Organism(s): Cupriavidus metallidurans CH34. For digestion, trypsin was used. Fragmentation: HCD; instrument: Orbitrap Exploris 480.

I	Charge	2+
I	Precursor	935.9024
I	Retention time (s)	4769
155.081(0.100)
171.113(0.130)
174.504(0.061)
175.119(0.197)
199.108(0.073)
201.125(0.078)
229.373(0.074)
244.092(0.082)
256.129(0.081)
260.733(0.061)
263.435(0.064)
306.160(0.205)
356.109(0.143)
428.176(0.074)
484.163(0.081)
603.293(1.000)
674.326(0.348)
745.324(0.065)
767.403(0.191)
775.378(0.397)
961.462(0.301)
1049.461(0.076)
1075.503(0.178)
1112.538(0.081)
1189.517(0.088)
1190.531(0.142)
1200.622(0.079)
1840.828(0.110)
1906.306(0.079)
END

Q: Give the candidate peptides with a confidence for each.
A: (-17.03)-QEDAGPTNNWTAPAEMR [very strong, 99%]

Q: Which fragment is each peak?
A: y1 +R at 175.119 | y2 +M at 306.160 | y5 +PAE at 603.293 | y6 +A at 674.326 | y7 +T at 775.378 | y8 +W at 961.462 | y9 +N at 1075.503 | b3 +(-17.03)-QED at 356.109 | b5 +AG at 484.163 | int. GP at 155.081 | int. PT-28 at 171.113 | int. PT at 199.108 | int. DAG at 244.092 | int. GPT at 256.129

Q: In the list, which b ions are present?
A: b3 and b5.

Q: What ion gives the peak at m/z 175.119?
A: The signal at m/z 175.119 corresponds to y1, namely the last residue (R), charge 1+.